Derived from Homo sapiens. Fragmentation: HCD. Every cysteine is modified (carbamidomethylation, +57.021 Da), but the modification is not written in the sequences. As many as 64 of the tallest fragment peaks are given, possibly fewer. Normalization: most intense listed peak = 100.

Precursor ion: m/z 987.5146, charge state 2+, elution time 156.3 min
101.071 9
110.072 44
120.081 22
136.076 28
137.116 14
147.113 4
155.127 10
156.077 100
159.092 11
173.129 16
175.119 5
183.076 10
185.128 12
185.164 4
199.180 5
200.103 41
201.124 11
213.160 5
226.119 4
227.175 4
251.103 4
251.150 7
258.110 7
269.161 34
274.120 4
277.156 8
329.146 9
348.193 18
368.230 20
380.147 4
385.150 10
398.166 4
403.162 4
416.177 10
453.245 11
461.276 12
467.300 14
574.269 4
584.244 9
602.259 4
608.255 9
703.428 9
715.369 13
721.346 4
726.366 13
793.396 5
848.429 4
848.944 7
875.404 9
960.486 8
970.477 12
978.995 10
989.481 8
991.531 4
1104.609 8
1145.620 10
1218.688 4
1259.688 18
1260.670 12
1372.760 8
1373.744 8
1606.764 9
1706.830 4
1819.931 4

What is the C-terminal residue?
It is histidine (H).

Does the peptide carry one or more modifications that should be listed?
No, none to report.

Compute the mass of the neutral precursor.
First m/z − 1.00728, then × 2: 1973.015 Da.

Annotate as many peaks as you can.
156.08 is y1 +H; 269.16 is y2 +I; 368.23 is y3 +V; 467.30 is y4 +V; 703.43 is y6 +HV; 1259.69 is y11; 1372.76 is y12 +L; 200.10 is b2 +AQ; 329.15 is b3 +E; 416.18 is b4 +S; 602.26 is b5 +W; 251.15 is y2-18; 183.08 is b2-17; 398.17 is b4-18; 584.24 is b5-18; 979.00 is p-17(2+); 185.16 is int. VI-28; 213.16 is int. VI; 258.11 is int. QE; 274.12 is int. SW; 385.15 is int. ESW-18; 403.16 is int. ESW; 101.07 is immonium Q; 110.07 is immonium H; 159.09 is immonium W

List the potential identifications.
AQESWLNSNLQHVVVIH (confidence 0.99)

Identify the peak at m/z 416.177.
At m/z 416.177: b4, corresponding to the first 4 residues (AQES), charge 1+.

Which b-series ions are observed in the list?
b2, b3, b4 and b5.

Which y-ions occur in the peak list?
y1, y2, y3, y4, y6, y11 and y12.